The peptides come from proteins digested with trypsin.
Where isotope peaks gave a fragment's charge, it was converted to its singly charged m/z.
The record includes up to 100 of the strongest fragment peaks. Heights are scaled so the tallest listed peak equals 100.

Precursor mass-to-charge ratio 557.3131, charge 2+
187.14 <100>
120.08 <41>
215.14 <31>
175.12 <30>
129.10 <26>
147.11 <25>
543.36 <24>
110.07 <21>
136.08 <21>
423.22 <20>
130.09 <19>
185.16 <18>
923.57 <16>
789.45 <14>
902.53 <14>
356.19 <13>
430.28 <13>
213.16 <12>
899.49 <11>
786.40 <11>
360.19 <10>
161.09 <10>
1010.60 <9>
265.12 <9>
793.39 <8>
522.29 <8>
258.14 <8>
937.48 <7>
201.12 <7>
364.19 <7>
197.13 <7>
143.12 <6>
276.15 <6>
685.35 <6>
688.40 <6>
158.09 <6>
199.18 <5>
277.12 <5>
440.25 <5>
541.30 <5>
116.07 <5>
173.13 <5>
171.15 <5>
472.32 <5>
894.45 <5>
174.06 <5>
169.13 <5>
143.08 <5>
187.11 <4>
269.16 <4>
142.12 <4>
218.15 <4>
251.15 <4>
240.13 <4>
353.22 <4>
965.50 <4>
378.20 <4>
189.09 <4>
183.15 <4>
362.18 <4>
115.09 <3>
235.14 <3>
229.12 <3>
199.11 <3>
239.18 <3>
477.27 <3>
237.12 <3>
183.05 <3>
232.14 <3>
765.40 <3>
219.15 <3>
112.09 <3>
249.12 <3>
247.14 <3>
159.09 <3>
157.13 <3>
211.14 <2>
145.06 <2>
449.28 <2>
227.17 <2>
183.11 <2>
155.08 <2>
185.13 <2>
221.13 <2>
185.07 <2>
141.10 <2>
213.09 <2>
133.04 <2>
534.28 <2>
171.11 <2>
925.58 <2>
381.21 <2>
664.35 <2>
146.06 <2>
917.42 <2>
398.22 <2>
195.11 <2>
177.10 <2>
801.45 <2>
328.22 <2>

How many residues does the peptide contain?
9 residues.

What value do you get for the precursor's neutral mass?
Result 1112.612 Da; calc: (m/z − 1.00728) × 2.

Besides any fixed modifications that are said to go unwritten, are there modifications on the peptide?
No.

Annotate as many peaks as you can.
{"Imm-F": 120.08, "y1-H2O": 129.10, "y1-NH3": 130.09, "Imm-Y": 136.08, "y1": 147.11, "a2": 187.14, "b2-H2O": 197.13, "b2": 215.14, "y2-H2O": 258.14, "y2": 276.15, "b3": 328.22, "internal LTY-H2O": 360.19, "internal TYV": 364.19, "internal LTY": 378.20, "y3": 423.22, "internal LTYV": 477.27, "y4": 522.29, "y5": 685.35, "y6": 786.40, "y7": 899.49}

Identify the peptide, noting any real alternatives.
TLLTYVFEK (99%)

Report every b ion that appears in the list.
b2 and b3.